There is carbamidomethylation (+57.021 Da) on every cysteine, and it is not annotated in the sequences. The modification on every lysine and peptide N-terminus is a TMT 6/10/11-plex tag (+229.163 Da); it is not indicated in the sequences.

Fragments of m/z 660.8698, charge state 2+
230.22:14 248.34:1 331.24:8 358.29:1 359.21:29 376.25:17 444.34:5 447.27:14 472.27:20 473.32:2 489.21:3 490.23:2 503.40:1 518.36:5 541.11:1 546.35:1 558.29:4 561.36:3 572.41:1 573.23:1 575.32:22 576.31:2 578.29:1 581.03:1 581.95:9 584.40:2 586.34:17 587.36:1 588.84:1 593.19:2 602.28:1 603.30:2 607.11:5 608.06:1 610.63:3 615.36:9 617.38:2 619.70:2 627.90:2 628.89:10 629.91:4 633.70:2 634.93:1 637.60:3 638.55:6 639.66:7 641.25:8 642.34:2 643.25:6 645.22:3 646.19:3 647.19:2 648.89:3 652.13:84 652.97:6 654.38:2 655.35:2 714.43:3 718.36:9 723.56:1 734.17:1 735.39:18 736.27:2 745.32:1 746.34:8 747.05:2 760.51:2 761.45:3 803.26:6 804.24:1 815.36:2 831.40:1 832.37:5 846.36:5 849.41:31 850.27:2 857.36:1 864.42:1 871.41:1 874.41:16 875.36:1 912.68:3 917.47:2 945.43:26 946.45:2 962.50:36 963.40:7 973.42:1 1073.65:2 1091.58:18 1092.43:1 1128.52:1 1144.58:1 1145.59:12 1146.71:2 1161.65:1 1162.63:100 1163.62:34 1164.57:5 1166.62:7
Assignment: ELNCGAAK (secure, 99%)
PTMs: only the fixed ones
Chemical formula: C50[13C]8H99N13[15N]2O17S
Precursor mass error: -1.7 ppm
Explained intensity: 53%
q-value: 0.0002
Precursor neutral mass: 1319.725 Da
Order not fixed by the main ion series: none
Labelled peaks: 331.24 [a1], 359.21 [b1], 376.25 [y1], 444.34 [a2], 447.27 [y2], 472.27 [b2], 473.32 [b2 M+1], 518.36 [y3], 575.32 [y4], 576.31 [y4 M+1], 586.34 [b3], 587.36 [b3 M+1], 652.13 [p-H2O++], 718.36 [y5-NH3 or a4], 735.39 [y5], 736.27 [y5 M+1], 746.34 [b4], 803.26 [b5], 804.24 [b5 M+1], 832.37 [y6-NH3], 846.36 [a6], 849.41 [y6], 850.27 [y6 M+1], 874.41 [b6], 875.36 [b6 M+1], 945.43 [b7], 946.45 [b7 M+1], 962.50 [y7], 963.40 [y7 M+1]

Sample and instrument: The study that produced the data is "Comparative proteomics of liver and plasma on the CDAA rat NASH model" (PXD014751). Sample organism: Rattus norvegicus. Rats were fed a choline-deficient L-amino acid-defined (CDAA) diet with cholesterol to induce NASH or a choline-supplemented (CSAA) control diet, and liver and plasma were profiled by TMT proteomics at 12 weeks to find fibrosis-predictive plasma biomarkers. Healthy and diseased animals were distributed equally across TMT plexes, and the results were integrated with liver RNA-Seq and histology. Sample details: strain: Han Wistar (RjHan:WI); time: 12 weeks on diet; diet: CDAA and CSAA animals mixed in one TMT plex. For digestion, trypsin was used. The spectra come from Orbitrap Fusion Lumos, and fragmentation was by CID. Fragment masses are of low resolution, good to about 0.5 m/z.